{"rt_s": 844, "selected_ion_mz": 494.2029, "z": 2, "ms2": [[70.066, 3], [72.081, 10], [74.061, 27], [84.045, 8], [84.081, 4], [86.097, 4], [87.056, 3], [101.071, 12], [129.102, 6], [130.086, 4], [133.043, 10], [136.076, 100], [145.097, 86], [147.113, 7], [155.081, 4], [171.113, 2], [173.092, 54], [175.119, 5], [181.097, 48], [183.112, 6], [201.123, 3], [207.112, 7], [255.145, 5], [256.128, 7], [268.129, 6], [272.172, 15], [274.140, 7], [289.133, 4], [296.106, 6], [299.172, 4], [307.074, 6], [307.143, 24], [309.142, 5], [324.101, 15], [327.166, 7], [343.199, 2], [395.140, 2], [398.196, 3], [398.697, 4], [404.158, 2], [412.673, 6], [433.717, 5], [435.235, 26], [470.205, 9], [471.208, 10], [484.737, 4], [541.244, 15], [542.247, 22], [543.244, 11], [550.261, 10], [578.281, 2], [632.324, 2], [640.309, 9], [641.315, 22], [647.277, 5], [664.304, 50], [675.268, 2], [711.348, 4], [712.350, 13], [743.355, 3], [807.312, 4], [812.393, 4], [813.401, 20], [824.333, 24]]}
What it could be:
- YC(cam)NDYPR (confidence 99%)
Formula: C42H58N12O14S
Monoisotopic mass: 986.3916 Da
Precursor mass error: -0.4 ppm
Backbone bonds with an ion: 6 of 6
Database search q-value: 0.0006
Protein's organism: Nezara viridula
Order not shown by the fragments: none
Marked peaks:
70.07	immonium P
87.06	immonium N
133.04	immonium C(cam)
136.08	immonium Y
175.12	y1
255.15	y2-NH3
272.17	y2
296.11	a2
324.10	b2
404.16	y6-NH3++
412.67	y6++
435.24	y3
550.26	y4
647.28	y5-NH3
664.30	y5
807.31	y6-NH3
824.33	y6
Probably co-isolated: TATAVAYC(cam)K, charge 2, m/z 492.74; its peaks: y1 147.11, b2 173.09, b3 274.14, y2 307.14, y3 470.21, y4 541.24, y5 640.31, y6 711.35, y7 812.39

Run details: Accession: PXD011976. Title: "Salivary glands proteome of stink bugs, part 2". The material is from Nezara viridula. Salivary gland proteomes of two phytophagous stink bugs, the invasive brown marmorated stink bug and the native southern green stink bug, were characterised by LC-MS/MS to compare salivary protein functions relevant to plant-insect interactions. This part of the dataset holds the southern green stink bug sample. Recorded for this sample: material: salivary glands; sex and stage: mature female; extract: soluble protein extract, trypsin digest. The peptides come from proteins digested with trypsin. The mass spectrometer used for acquisition was Q Exactive Plus.